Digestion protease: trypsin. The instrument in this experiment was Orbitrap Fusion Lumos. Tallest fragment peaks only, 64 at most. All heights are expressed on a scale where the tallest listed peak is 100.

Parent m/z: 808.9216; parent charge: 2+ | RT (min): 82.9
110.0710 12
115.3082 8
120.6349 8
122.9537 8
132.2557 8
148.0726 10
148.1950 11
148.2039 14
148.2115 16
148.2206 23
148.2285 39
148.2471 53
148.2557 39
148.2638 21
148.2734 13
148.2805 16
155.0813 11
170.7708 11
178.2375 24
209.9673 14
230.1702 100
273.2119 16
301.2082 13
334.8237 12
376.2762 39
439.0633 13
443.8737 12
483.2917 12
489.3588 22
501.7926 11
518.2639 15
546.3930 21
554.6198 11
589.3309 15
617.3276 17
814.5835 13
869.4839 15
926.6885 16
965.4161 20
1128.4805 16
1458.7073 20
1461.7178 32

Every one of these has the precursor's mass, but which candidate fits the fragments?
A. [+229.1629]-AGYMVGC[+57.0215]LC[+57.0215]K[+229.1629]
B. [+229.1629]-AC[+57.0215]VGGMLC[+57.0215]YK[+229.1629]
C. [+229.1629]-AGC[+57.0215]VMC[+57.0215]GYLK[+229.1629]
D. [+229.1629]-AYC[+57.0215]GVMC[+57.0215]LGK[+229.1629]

Best fit: C
How many b and y ions does each candidate match? 2 for A, 3 for B, 8 for C and 2 for D.

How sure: 0.99
Marked peaks:
230.1702 → intact tag
273.2119 → a_1
301.2082 → b_1
376.2762 → y_1
489.3588 → y_2
518.2639 → b_3
589.3309 → a_4
617.3276 → b_4
869.4839 → y_5
965.4161 → b_7
1128.4805 → b_8